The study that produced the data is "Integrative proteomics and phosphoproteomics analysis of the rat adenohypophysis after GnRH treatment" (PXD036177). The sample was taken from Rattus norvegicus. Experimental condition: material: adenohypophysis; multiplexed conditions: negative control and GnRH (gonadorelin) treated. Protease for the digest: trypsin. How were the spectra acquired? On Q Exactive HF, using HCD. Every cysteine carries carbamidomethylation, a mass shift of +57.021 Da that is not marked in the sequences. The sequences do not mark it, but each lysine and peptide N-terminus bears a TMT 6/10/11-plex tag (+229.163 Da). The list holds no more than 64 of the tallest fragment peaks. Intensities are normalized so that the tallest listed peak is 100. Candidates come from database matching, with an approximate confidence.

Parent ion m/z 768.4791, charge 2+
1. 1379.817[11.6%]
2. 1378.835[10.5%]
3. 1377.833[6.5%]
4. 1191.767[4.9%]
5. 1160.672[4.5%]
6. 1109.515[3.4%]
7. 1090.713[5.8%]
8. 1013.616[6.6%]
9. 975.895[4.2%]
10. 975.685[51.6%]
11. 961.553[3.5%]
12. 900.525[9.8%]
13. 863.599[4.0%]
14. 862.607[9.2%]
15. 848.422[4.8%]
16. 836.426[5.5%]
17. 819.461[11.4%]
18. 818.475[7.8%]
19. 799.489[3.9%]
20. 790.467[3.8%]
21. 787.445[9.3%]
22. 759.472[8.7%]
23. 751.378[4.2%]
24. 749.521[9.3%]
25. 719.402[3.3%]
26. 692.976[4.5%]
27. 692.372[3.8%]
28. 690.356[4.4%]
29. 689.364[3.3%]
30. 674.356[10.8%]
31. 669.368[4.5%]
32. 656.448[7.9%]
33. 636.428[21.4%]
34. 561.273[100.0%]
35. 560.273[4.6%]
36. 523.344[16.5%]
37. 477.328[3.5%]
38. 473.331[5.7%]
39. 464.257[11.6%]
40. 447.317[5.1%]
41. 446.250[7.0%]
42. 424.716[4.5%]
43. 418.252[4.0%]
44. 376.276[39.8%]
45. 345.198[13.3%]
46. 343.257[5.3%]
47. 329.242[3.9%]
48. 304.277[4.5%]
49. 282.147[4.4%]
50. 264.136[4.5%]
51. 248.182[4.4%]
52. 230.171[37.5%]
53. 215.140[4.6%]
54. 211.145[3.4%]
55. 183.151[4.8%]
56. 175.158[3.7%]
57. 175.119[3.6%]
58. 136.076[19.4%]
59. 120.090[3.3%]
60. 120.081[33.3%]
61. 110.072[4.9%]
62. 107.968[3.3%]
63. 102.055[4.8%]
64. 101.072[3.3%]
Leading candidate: DTN(+0.98)LLILFK
Posterior probability: 99%
Calculated mass: 1534.9376 Da; Intensity explained: 63%; Cleavages seen: 8 of 8; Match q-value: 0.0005; Order taken from the database: none
What each peak is: 561.273 is b3; 975.685 is y6; 376.276 is y1; 230.171 is cleaved tag; 120.081 is imm F; 636.428 is y3; 523.344 is y2; 345.198 is b1; 674.356 is b4; 900.525 is b6; 749.521 is y4; 787.445 is b5; 862.607 is y5; 759.472 is precursor-18^2; 446.250 is b2; 1013.616 is b7; 1090.713 is y7; 1191.767 is y8; 1160.672 is b8; 418.252 is a2